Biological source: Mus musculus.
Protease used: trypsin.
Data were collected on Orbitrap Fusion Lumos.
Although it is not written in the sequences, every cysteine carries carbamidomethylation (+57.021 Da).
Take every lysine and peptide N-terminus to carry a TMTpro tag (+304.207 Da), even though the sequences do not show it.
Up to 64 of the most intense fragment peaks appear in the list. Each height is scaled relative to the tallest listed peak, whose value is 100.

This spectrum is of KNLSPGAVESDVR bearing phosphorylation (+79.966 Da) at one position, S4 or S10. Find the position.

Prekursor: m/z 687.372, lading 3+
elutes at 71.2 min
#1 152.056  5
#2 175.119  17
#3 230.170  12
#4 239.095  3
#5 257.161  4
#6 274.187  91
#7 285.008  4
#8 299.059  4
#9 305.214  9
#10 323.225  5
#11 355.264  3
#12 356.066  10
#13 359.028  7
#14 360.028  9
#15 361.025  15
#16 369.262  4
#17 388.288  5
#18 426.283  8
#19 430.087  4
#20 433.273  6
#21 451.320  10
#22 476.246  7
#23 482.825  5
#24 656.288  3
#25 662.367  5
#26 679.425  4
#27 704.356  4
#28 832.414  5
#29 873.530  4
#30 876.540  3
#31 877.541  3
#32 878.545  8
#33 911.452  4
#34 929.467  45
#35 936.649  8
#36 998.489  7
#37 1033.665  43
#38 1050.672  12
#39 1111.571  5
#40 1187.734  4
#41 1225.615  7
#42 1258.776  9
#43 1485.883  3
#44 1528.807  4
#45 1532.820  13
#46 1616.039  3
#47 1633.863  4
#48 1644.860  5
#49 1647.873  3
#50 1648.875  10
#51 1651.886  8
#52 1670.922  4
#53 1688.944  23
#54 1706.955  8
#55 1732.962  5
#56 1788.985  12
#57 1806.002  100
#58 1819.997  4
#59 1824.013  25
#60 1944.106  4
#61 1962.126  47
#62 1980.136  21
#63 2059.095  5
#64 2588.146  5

site: S4 | peptide: KNLS[Phospho]PGAVESDVR. Ion evidence (y4 at 476.246, y8 at 832.414 and y9 at 929.467) fits S4, not S10.

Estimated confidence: very high
Peak identities: 175.12: y1; 257.16: y2-NH3; 274.19: y2; 305.21: tag ion; 369.26: b1²⁺; 426.28: b2²⁺; 476.25: y4; 482.83: b3²⁺; 679.43: b8-H3PO4²⁺; 704.36: y6; 832.41: y8; 911.45: y9-H2O; 929.47: y9; 936.65: a3; 998.49: y10-H3PO4; 1033.67: b4-H3PO4; 1111.57: y11-H3PO4; 1187.73: b6-H3PO4; 1225.62: y12-H3PO4; 1258.78: b7-H3PO4; 1688.94: b11-H3PO4